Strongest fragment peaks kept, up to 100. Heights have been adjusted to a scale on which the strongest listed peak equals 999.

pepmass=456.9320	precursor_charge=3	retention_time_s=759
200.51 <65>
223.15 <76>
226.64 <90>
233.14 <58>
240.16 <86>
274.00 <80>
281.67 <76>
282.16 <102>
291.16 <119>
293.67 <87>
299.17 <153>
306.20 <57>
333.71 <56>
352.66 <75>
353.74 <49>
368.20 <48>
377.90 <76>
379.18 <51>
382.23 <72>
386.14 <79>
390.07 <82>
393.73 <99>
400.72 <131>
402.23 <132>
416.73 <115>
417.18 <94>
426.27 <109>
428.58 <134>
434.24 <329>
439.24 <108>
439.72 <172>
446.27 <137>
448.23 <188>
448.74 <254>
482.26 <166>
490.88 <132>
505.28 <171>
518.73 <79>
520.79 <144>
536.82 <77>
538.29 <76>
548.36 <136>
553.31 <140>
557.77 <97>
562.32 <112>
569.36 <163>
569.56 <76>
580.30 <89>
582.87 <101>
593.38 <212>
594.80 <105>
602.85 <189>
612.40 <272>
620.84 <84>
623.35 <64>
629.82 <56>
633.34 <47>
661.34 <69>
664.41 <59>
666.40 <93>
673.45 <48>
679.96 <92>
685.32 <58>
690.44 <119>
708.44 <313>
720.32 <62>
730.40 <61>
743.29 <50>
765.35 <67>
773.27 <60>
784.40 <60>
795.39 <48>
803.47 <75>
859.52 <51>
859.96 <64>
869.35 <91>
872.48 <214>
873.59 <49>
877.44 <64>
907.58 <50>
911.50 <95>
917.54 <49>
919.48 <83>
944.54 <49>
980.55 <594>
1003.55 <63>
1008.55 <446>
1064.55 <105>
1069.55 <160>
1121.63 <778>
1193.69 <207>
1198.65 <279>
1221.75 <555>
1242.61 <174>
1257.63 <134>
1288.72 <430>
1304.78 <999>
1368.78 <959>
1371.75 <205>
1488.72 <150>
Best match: RKTM[Oxidation]QPHLLTK
Conf.: high, 98%
Runners-up: none close
PTMs: oxidation on M4
Elemental formula: C59H105N19O16S
Monoisotopic mass: 1367.7707 Da
Mass error: +2.5 ppm
Bonds covered: 5 of 10
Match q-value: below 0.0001
From protein: Envoplakin (EVPL, Q92817)
Organism: Homo sapiens
Neutral mass: 1367.774 Da
Order not shown by the fragments: R1-Q5, T10-K11
Annotated peaks: parent at 1368.78; b9 at 1121.63; a8 at 980.55; b8 at 1008.55; y6 at 708.44; y5-H2O at 593.38; b7^2 at 448.23; b7-NH3^2 at 439.72; y6-H2O at 690.44; b5 at 661.34; b7-H2O at 877.44; y5^2 at 306.20; b8-CH4SO at 944.54

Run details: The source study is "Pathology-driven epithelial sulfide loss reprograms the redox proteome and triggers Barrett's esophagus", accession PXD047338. The sample under study is from Homo sapiens. Experimental condition: material: esophageal biopsy. Proteolysis: trypsin. Acquisition instrument: timsTOF Pro 2.